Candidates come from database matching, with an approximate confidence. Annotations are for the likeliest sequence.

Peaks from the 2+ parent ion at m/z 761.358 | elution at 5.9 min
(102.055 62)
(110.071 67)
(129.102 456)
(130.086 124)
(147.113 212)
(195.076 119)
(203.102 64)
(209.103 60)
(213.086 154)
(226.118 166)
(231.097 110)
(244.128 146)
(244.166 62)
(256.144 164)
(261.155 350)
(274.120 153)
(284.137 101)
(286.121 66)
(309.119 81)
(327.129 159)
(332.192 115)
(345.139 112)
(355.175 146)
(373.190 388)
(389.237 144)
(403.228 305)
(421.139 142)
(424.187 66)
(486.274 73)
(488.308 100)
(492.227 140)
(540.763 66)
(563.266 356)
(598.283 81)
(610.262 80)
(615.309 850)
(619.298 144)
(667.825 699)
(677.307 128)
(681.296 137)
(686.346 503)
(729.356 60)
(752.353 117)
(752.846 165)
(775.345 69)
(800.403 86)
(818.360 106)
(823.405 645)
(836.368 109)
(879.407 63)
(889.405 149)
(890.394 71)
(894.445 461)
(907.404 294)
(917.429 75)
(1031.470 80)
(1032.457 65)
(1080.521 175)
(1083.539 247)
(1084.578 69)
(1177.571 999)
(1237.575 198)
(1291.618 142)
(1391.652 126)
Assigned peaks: 147.11: y1, 261.16: y2, 332.19: y3, 403.23: y4, 615.31: y6, 686.35: y7, 823.41: y8, 894.45: y9, 1080.52: y10, 540.76: y10(2+), 1177.57: y11, 1291.62: y12, 231.10: b2, 345.14: b3, 836.37: b7, 907.40: b8, 129.10: y1-H2O, 130.09: y1-NH3, 244.13: y2-NH3, 598.28: y6-NH3, 213.09: b2-H2O, 327.13: b3-H2O, 424.19: b4-H2O, 610.26: b5-H2O, 681.30: b6-H2O, 818.36: b7-H2O, 102.06: a1, 203.10: a2, 879.41: a8, 752.35: p-H2O(2+), 752.85: p-NH3(2+), 209.10: int(AH), 256.14: int(PW-CO), 284.14: int(PW), 355.18: int(PWA), 110.07: Imm-H
Best candidate: ETNPWAHAPDAANK
Confidence: very high
Not ruled out: none
Formula: C66H96N20O22
Monoisotopic mass: 1520.7008 Da
Intensity explained: 65%
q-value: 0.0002
Residues whose order the peaks leave open: E1-T2, P9-D10

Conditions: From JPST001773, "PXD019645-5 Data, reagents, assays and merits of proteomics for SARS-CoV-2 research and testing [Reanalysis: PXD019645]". Deep-scale proteomes of cell line models used in SARS-CoV-2 research (Calu-3, Caco-2, ACE2-transfected A549, Vero E6) and proteome changes upon viral infection of Vero E6 cells, reanalysed here. Digested with trypsin. The instrument in this experiment was Orbitrap Fusion Lumos.